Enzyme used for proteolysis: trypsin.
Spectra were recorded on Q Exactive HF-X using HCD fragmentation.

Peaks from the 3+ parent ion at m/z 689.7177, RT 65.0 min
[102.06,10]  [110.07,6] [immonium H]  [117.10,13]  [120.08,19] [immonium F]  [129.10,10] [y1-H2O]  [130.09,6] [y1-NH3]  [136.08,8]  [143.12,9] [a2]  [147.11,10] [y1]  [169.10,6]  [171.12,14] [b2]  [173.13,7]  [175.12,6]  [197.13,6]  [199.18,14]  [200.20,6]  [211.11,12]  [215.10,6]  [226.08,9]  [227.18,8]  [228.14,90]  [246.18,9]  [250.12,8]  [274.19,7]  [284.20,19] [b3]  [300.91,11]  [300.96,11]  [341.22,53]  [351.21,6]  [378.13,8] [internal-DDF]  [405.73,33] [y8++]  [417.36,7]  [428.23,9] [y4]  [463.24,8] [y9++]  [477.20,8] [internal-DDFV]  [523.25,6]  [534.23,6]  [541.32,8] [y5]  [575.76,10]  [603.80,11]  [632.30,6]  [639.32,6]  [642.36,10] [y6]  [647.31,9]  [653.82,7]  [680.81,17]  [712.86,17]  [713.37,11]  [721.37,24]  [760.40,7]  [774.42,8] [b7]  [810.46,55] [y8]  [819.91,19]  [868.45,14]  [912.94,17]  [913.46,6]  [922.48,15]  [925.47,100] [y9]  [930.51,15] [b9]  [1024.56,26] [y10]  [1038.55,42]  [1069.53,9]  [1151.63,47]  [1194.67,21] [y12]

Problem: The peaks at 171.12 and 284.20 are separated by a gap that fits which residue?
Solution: Gap 113.08: leucine or isoleucine (L/I), residue mass 113.08.

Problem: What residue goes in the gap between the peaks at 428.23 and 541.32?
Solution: Observed difference: 113.09. Matching residue: leucine or isoleucine (L/I). Residue mass: 113.08.

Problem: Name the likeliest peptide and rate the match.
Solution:
1. LGIIDDFVGIVDPATLSHGK, probability 99%